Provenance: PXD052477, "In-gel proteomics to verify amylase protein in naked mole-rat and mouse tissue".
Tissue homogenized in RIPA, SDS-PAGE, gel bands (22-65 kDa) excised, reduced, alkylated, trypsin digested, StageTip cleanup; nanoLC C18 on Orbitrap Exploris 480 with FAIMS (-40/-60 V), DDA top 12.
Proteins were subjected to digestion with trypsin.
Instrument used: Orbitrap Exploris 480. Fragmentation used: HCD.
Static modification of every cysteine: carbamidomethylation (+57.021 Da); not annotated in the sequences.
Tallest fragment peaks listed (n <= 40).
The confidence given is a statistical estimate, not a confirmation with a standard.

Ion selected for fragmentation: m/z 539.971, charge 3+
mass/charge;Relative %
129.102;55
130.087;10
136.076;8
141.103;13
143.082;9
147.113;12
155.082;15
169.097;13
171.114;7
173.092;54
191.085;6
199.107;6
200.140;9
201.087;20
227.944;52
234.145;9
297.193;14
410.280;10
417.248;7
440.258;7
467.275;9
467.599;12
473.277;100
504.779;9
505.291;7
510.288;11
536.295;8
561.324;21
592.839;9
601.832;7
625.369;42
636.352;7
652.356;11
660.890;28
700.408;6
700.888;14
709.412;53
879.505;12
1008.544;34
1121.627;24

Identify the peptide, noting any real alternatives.
AEPAKIEAFRASLSK
Posterior probability: 99%

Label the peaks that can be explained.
{"y1-H2O": 129.102, "y1-NH3": 130.087, "internal-PA-CO": 141.103, "y1": 147.113, "internal-PA": 169.097, "a2": 173.092, "internal-AK": 200.140, "b2": 201.087, "y2": 234.145, "internal-PAK": 297.193, "internal-PAKI": 410.280, "y8²⁺": 440.258, "y13³⁺": 473.277, "y9²⁺": 504.779, "y5": 505.291, "y10²⁺": 561.324, "y11²⁺": 625.369, "b12²⁺": 636.352, "y12²⁺": 660.890, "y13-H2O²⁺": 700.408, "y13-NH3²⁺": 700.888, "y13²⁺": 709.412, "y8": 879.505, "y9": 1008.544, "y10": 1121.627}